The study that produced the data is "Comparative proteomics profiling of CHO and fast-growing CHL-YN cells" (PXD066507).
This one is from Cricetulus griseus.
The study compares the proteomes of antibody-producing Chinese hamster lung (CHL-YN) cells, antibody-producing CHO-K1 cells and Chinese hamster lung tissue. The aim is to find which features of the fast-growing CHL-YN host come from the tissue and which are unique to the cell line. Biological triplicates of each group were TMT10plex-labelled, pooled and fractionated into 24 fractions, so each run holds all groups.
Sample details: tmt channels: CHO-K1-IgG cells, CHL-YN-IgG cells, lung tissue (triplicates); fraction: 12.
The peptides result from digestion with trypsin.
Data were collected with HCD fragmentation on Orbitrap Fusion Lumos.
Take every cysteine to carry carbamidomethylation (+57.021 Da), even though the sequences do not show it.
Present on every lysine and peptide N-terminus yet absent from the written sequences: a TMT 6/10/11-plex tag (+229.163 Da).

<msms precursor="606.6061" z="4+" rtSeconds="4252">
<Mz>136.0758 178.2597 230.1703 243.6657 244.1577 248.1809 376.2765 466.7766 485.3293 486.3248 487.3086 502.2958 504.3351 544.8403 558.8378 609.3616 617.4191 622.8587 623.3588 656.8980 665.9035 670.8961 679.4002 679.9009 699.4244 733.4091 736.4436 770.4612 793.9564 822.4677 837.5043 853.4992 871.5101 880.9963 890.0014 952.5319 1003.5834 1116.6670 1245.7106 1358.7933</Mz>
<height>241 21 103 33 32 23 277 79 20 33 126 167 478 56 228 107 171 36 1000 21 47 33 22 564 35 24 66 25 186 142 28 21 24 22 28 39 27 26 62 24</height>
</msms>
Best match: SKEEALELIN[Deamidated]GYIQK
Assignment confidence: confident, 99%
PTMs: deamidation on N10
Chemical formula: C101[13C]12H186N21[15N]3O33
Bond coverage: 11 of 14
Order taken from the database: S1-E4
Explained peaks:
136.0758,imm Y
230.1703,cleaved tag
244.1577,y2-NH3²⁺
376.2765,y1
466.7766,b4²⁺
486.3248,y2-H2O
487.3086,y2-NH3
502.2958,b5²⁺
504.3351,y2
558.8378,b6²⁺
617.4191,y3
623.3588,b7²⁺
670.8961,b8-H2O²⁺
679.9009,b8²⁺
736.4436,b9²⁺
793.9564,b10²⁺
822.4677,b11²⁺
837.5043,y5
952.5319,y6
1003.5834,b5
1116.6670,b6
1245.7106,b7
1358.7933,b8